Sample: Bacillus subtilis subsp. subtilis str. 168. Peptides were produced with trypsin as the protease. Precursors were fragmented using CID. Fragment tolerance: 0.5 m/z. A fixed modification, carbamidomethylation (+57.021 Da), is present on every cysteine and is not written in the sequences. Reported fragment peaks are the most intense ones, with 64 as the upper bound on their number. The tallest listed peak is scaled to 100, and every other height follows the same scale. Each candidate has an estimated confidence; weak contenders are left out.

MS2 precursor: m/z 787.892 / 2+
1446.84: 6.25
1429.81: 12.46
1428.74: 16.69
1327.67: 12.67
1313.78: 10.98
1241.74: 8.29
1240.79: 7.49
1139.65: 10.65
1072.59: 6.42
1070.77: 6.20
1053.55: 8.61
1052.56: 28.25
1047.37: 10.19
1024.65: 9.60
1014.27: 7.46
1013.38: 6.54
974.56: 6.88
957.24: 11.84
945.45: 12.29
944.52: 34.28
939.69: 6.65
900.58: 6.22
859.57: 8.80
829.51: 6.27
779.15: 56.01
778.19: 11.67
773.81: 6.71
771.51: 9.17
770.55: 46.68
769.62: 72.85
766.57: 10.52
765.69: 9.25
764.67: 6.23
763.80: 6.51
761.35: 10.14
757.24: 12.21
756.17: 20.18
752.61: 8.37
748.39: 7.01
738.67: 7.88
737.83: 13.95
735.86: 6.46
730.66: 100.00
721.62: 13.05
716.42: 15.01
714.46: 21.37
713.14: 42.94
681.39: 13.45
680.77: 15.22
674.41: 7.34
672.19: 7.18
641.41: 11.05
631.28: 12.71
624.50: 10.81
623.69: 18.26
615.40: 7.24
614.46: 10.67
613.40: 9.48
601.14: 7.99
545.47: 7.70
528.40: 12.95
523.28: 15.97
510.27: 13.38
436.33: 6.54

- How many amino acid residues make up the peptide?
  13 residues in total.

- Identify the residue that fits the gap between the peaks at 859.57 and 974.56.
  A gap of 114.99 fits aspartate (D), residue mass 115.03.

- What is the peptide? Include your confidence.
  DLTRDDLDQQIDK
Confidence: probable, 90%

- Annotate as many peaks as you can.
  y9 2+ 545.47, y5-H2O 613.40, y5-NH3 or y10-H2O 2+ 614.46, y10 2+ 623.69, y5 631.28, b6 716.42, y12 2+ 730.66, precursor-H2O 2+ 779.15, b7 829.51, y7 859.57, b8 944.52, b8 iso1 945.45, y8 974.56, b11 1313.78, b12 1428.74, b12 iso1 1429.81